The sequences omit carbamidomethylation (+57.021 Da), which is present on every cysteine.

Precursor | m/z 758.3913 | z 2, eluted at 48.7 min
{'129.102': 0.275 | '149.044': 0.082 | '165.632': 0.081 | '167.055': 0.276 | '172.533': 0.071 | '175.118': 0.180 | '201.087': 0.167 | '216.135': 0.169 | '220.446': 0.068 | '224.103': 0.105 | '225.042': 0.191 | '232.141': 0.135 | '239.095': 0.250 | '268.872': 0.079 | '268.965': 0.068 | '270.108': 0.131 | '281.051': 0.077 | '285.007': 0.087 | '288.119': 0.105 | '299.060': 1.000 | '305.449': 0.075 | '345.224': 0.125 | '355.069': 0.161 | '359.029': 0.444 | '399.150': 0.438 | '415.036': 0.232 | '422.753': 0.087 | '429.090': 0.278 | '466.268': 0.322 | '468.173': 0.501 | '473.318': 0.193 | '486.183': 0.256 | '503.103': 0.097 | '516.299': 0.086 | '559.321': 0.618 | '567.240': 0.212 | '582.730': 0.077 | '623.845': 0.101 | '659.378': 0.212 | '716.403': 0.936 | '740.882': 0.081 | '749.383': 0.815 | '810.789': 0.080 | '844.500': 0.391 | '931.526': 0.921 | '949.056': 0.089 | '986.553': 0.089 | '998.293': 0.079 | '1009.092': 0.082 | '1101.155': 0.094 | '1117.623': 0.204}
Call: (-17.03)-QSAESVSKGGEKLGR
How sure: near certain
Modified residues: cyclisation to pyroglutamate on the N-terminus; Formula: C62H106N20O24; Calculated monoisotopic mass: 1514.7689 Da; Mass error: -0.6 ppm; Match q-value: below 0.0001; Protein's organism: Homo sapiens; Measured neutral mass: 1514.768 Da; Stretches of unproven order: Q1-A3, G10-E11
Fragment assignments:
{'129.102': 0.275 unknown | '149.044': 0.082 unknown | '165.632': 0.081 unknown | '167.055': 0.276 unknown | '172.533': 0.071 unknown | '175.118': 0.180 y1 | '201.087': 0.167 internal-AE | '216.135': 0.169 internal-SK | '220.446': 0.068 unknown | '224.103': 0.105 unknown | '225.042': 0.191 unknown | '232.141': 0.135 y2 | '239.095': 0.250 unknown | '268.872': 0.079 unknown | '268.965': 0.068 unknown | '270.108': 0.131 b3 | '281.051': 0.077 unknown | '285.007': 0.087 unknown | '288.119': 0.105 internal-SAE | '299.060': 1.000 unknown | '305.449': 0.075 unknown | '345.224': 0.125 y3 | '355.069': 0.161 unknown | '359.029': 0.444 unknown | '399.150': 0.438 b4 | '415.036': 0.232 unknown | '422.753': 0.087 y8^2 | '429.090': 0.278 unknown | '466.268': 0.322 y9^2 | '468.173': 0.501 b5-H2O | '473.318': 0.193 y4 | '486.183': 0.256 b5 | '503.103': 0.097 unknown | '516.299': 0.086 unknown | '559.321': 0.618 y11^2 | '567.240': 0.212 b6-H2O | '582.730': 0.077 unknown | '623.845': 0.101 y12^2 | '659.378': 0.212 y6 | '716.403': 0.936 y7 | '740.882': 0.081 unknown | '749.383': 0.815 parent-H2O^2 | '810.789': 0.080 unknown | '844.500': 0.391 y8 | '931.526': 0.921 y9 | '949.056': 0.089 unknown | '986.553': 0.089 unknown | '998.293': 0.079 unknown | '1009.092': 0.082 unknown | '1101.155': 0.094 unknown | '1117.623': 0.204 y11}

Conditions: Species listed for the study: Homo sapiens and Mus musculus. Proteolysis was carried out with trypsin. Spectra were acquired on Q Exactive.